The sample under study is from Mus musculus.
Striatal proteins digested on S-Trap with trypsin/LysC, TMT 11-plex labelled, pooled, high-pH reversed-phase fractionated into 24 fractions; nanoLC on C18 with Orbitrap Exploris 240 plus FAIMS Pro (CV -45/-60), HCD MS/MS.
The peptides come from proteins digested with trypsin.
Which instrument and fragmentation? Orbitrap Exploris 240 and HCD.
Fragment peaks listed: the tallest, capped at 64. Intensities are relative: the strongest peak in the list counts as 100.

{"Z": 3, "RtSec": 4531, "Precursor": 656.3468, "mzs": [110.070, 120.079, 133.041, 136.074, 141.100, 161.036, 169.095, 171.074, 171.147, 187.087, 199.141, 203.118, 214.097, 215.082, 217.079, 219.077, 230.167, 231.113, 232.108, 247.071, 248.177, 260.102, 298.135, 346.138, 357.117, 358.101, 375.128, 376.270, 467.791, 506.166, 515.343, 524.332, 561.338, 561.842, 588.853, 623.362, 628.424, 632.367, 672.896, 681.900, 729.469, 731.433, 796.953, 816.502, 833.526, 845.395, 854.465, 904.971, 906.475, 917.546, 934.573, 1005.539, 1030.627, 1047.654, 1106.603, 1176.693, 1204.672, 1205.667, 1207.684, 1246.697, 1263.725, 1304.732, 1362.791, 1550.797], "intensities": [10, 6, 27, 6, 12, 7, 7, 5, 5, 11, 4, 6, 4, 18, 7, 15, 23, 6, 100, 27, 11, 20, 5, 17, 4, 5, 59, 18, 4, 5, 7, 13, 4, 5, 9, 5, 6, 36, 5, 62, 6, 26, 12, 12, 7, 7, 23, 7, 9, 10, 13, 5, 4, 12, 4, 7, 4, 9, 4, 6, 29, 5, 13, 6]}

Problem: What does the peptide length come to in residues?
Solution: A total of 15 residues.

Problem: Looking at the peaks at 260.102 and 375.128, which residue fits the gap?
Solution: It works out to 115.026, which fits aspartate (D) (residue mass 115.027).

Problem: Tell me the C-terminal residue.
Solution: That is lysine (K).

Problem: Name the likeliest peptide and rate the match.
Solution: C[Carbamidomethyl]VDMVVSELTSTIRK[TMT6plex]
ID confidence: 99%

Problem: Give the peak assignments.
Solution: 232.108 is a2, 681.900 is y10^2, 375.128 is b3, 632.367 is y9^2, 1263.725 is y9, 247.071 is int(DM), 133.041 is a1, 731.433 is y11^2, 854.465 is y13^2, 230.167 is whole tag, 260.102 is b2, 376.270 is y1, 346.138 is int(VDM), 219.077 is int(DM-CO), 934.573 is y6, 524.332 is y7^2, 1362.791 is y10, 796.953 is y12^2, 1047.654 is y7, 816.502 is y5-NH3, 917.546 is y6-NH3, 588.853 is y8^2, 515.343 is y2-NH3, 833.526 is y5, 1176.693 is y8, 217.079 is int(SE), 729.469 is y4-NH3, 231.113 is int(MV), 628.424 is y3-NH3, 1246.697 is y9-NH3, 203.118 is int(MV-CO), 672.896 is y10-H2O^2, 171.147 is int(VV-CO), 506.166 is b4, 623.362 is y9-H2O^2, 357.117 is b3-H2O, 1030.627 is y7-NH3, 467.791 is y6^2, 199.141 is int(VV)

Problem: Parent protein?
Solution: Isoform 3 of Dynamin-1 (Dnm1, P39053-3), residues 427 to 441.

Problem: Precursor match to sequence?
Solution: Computed m/z 656.3550, giving -12.4 ppm error.